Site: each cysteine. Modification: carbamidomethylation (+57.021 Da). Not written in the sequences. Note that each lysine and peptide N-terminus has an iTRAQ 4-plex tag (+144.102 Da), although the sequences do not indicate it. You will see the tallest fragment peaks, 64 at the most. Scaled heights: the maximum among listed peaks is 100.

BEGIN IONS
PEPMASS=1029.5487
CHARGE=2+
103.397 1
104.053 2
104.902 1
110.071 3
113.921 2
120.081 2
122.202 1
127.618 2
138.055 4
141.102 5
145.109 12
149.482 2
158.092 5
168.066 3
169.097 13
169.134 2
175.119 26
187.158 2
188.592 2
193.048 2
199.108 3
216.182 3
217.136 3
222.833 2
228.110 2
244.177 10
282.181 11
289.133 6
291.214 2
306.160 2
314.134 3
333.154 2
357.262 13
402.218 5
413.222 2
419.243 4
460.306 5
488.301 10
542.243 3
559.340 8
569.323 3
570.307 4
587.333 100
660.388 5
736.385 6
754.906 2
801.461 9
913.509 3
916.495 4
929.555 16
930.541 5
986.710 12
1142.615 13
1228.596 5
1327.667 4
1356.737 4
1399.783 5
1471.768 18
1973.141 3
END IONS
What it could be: {"VLMATNRPDTLDPALMR": 0.99}
Modified residues: only the fixed ones
Chemical formula: C85[13C]3H152N25[15N]O26S2
Calculated monoisotopic mass: 2057.0884 Da
Precursor error: -2.7 ppm
Matched intensity: 75%
Bonds covered: 12 of 16
From protein: 26S proteasome regulatory subunit 7 (Psmc2, P46471)
Residues: 317-333
Order not fixed by the main ion series: N6-R7, P8-D9, T10-L11, P13-A14
Marked peaks:
- 175.119: y1+
- 306.160: y2+
- 419.243: y3+
- 587.333: y5+
- 916.495: y8+
- 244.177: b1+
- 357.262: b2+
- 488.301: b3+
- 559.340: b4+
- 660.388: b5+
- 930.541: b7+
- 1142.615: b9+
- 1356.737: b11+
- 1471.768: b12+
- 736.385: b12++
- 158.092: y1-NH3+
- 289.133: y2-NH3+
- 402.218: y3-NH3+
- 570.307: y5-NH3+
- 913.509: b7-NH3+
- 216.182: a1+
- 460.306: a3+
- 141.102: int(PA-CO)
- 169.097: int(PA)
- 282.181: int(PAL)
- 314.134: int(PDT)
- 413.222: int(PALM)
- 542.243: int(PDTLD)
- 104.053: imm M
- 145.109: tag ion

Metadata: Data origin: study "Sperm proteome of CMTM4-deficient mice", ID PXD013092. Species sampled: Mus musculus. Sample conditions: material: sperm; itraq mix: Cmtm4 knockout and wild type. Proteolysis: trypsin. Mass spectrometer used: Q Exactive.